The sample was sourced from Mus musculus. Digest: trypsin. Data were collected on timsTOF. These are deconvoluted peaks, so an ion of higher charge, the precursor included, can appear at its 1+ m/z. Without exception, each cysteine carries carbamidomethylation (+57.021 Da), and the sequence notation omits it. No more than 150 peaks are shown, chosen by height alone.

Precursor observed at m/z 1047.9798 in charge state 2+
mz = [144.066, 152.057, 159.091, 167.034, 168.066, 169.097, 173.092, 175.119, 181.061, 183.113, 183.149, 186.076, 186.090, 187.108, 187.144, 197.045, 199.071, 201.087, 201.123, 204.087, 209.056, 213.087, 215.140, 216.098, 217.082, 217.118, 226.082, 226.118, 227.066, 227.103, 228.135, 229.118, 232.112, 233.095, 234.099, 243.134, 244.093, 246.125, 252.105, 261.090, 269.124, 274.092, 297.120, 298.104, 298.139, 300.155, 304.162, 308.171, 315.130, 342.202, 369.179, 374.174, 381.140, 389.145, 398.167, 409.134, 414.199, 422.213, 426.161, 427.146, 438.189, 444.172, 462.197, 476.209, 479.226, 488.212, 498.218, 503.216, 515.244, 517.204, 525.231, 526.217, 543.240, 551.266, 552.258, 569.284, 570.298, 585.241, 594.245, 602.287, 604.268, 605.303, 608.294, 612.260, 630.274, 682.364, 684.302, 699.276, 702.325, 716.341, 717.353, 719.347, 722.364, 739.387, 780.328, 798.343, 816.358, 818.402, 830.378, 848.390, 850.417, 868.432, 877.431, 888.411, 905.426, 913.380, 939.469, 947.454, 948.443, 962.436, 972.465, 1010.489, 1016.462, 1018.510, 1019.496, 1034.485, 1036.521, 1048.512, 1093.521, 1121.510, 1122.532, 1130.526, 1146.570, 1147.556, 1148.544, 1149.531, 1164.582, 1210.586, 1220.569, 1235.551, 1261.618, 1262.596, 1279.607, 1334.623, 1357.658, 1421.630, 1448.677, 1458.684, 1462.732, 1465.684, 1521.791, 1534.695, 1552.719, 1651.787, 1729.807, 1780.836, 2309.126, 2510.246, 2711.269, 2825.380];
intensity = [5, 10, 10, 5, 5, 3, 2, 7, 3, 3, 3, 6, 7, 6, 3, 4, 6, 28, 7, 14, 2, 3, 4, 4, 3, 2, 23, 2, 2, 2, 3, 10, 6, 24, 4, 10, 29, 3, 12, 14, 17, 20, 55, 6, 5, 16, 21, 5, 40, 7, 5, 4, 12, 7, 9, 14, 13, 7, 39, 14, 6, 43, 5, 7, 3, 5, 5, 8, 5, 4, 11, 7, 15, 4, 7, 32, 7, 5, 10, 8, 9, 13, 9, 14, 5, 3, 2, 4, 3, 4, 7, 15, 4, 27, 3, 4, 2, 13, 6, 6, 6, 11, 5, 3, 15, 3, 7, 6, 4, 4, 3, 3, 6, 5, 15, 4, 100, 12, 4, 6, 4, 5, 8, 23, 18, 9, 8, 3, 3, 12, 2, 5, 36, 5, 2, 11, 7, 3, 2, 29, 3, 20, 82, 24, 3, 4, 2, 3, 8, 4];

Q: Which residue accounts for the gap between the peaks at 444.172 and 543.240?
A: The spacing comes out at 99.068. That corresponds to valine (V), residue mass 99.068.

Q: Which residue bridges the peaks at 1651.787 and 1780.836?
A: The residue matching the gap of 129.049 is glutamate (E), residue mass 129.043.

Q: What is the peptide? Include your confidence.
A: ENAEVSWDQPAEGLHNWI (prob. 99%)

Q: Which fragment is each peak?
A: 159.091 is W immonium | 169.097 is internal PA | 173.092 is internal AE-CO | 187.108 is internal VS | 201.087 is internal AE | 201.123 is internal EV-CO | 216.098 is a2 | 226.082 is b2-H2O | 226.118 is internal QP | 227.066 is b2-NH3 | 229.118 is internal EV | 244.093 is b2 | 297.120 is b3-H2O | 298.104 is b3-NH3 | 298.139 is internal PAE | 300.155 is internal AEV | 308.171 is internal GLH | 315.130 is b3 | 389.145 is internal SWD | 414.199 is internal NAEV | 422.213 is internal GLHN | 426.161 is b4-H2O | 427.146 is b4-NH3 | 438.189 is internal HNW | 444.172 is b4 | 488.212 is internal VSWD | 515.244 is a5 | 517.204 is internal SWDQ | 525.231 is b5-H2O | 526.217 is b5-NH3 | 543.240 is b5 | 552.258 is y4-NH3 | 569.284 is y4 | 605.303 is internal PAEGLH | 612.260 is b6-H2O | 630.274 is b6 | 682.364 is y5 | 722.364 is y6-NH3 | 739.387 is y6 | 798.343 is b7-H2O | 816.358 is b7 | 850.417 is y7-H2O | 868.432 is y7 | 939.469 is y8 | 1018.510 is y9-H2O | 1019.496 is y9-NH3 | 1036.521 is y9 | 1146.570 is y10-H2O | 1147.556 is y10-NH3 | 1164.582 is y10 | 1279.607 is y11 | 1465.684 is y12 | 1534.695 is y13-H2O | 1552.719 is y13 | 1651.787 is y14 | 1780.836 is y15

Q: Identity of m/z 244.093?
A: Identity of m/z 244.093: b2 - the first 2 residues (EN), charge 1+.

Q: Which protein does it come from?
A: Mitochondrial 10-formyltetrahydrofolate dehydrogenase (Aldh1l2, Q8K009), residues 229 to 246.

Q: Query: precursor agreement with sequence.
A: Calculated m/z: 1047.9794; error: +0.4 ppm.

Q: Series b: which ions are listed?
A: b2, b3, b4, b5, b6 and b7.